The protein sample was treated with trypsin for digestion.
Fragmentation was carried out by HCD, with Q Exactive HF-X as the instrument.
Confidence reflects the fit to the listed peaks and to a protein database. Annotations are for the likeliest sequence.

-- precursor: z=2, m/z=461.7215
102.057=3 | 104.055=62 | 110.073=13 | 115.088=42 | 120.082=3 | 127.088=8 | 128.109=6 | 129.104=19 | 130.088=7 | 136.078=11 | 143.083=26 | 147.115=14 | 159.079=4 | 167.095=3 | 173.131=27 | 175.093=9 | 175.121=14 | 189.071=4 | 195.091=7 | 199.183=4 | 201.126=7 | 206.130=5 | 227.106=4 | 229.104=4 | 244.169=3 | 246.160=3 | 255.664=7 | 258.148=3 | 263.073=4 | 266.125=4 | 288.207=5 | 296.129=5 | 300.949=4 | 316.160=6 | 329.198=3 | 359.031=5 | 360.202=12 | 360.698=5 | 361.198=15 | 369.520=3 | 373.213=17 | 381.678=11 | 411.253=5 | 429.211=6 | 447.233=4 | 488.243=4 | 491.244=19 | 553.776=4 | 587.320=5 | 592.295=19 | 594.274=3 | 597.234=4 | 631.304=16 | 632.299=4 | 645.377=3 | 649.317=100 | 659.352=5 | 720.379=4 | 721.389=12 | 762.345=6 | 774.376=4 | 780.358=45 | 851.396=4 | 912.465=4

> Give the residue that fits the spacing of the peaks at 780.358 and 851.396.
gap=71.038; residue=alanine (A); residue mass=71.037

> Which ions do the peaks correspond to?
175.121 y1, 246.160 y2, 360.202 y3, 491.244 y4, 592.295 y5, 649.317 y6, 780.358 y7, 851.396 y8, 143.083 b2, 631.304 y6-H2O, 316.160 y6-H2O 2+, 762.345 y7-H2O, 381.678 y7-H2O 2+, 115.088 a2, 159.079 internal GT, 189.071 internal MG, 104.055 imm M

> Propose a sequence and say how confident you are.
AAMGTMNAR, almost certain

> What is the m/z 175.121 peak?
For m/z 175.121, the assignment is y1: the last residue (R), charge 1+.

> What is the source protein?
DNA mismatch repair protein MutS (mutS, A0ABS7V3E0, Leuconostoc gelidum), residues 349 to 357 (not unique: other genes encoding it, 1).